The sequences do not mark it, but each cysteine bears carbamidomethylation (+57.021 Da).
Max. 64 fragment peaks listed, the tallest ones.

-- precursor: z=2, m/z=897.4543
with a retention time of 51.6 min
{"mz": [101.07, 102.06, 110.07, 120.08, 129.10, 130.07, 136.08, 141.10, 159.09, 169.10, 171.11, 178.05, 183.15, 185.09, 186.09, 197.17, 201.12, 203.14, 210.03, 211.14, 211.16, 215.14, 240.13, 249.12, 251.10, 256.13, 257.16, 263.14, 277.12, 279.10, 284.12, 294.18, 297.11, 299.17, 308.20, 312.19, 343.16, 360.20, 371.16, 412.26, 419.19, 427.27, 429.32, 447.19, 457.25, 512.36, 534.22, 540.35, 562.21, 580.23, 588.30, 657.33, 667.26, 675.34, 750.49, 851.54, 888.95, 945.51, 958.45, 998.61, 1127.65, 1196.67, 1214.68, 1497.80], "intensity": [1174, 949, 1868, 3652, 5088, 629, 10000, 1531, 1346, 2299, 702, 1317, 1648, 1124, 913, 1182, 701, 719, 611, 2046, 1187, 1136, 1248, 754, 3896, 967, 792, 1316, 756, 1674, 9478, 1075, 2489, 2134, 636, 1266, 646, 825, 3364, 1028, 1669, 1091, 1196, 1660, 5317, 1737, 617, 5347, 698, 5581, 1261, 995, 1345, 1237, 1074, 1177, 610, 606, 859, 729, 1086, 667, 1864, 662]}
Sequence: KQGLLPLTFESPADYD
Certainty: very strong
Modifications: none
Elemental formula: C82H124N18O27
Monoisotopic mass: 1792.8883 Da
Precursor mass error: +3.2 ppm
Neutral mass: 1792.894 Da
Fragment ions: 101.07 -> imm. Q, 102.06 -> imm. E, 120.08 -> imm. F, 136.08 -> imm. Y, 240.13 -> b2-17, 256.13 -> internal SPA, 257.16 -> b2, 279.10 -> y2-18, 284.12 -> internal PAD, 294.18 -> internal PLT-18, 297.11 -> y2, 299.17 -> internal QGL, 312.19 -> internal PLT, 371.16 -> internal SPAD, 412.26 -> internal QGLL, 427.27 -> b4, 447.19 -> internal PADY, 512.36 -> a5, 540.35 -> b5, 562.21 -> y5-18, 580.23 -> y5, 588.30 -> internal PLTFE, 667.26 -> y6, 675.34 -> internal PLTFES, 750.49 -> b7, 851.54 -> b8, 998.61 -> b9, 1127.65 -> b10, 1196.67 -> b11-18, 1214.68 -> b11, 1497.80 -> b14

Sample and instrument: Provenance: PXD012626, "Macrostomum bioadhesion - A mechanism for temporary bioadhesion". Species sampled: Macrostomum lignano. Recorded for this sample: strain: DV1; material: tail tissue; extract: deglycosylated. The proteins had been digested by Lys-N. Peptides were fragmented with HCD and the spectra were recorded on Q Exactive.